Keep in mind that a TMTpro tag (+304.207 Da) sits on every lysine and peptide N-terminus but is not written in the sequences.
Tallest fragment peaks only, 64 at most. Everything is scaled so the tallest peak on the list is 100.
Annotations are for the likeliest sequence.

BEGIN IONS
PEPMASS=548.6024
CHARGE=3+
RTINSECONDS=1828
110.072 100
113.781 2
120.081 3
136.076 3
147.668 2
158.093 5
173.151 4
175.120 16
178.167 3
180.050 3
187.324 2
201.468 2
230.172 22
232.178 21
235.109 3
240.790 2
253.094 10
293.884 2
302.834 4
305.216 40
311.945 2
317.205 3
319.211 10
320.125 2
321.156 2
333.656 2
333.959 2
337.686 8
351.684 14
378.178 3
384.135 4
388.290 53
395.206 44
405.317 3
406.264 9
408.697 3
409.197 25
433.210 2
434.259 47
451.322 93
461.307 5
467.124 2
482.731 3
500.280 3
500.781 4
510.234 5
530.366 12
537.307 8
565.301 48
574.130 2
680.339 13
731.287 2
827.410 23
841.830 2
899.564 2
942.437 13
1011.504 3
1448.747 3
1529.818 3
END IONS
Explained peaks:
mz,ion
110.072,H immonium
565.301,b2
434.259,b1
395.206,y3
305.216,intact tag
409.197,b4^2
827.410,y7
175.120,y1
351.684,b3^2
942.437,y8
680.339,y6
253.094,int(HD)
406.264,a1
537.307,a2
510.234,y4
158.093,y1-NH3
384.135,int(MHD)
136.076,Y immonium
120.081,F immonium
482.731,b5^2
378.178,y3-NH3
320.125,int(DFG)
321.156,y2-NH3
433.210,int(DFGL)
Sequences that fit: {"EMHDFGLDGYR": "99%"}
Mods: only the fixed ones
Elemental formula: C66[13C]7H107N17[15N]2O22S
Theoretical neutral mass: 1642.7734 Da
Error: +7.3 ppm
Share of listed intensity explained: 60%
Bonds covered: 8 of 10
Protein: Sperm acrosome membrane-associated protein 3 (Spaca3, Q9D9X8)
Residues: 104-114
Taxon: Mus musculus
Order not shown by the fragments: G6-L7, G9-Y10

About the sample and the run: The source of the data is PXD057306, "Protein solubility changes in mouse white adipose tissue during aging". The sample is from Mus musculus. Peptides were produced with trypsin as the protease. The mass spectrometer used was Q Exactive HF, with HCD as the fragmentation method.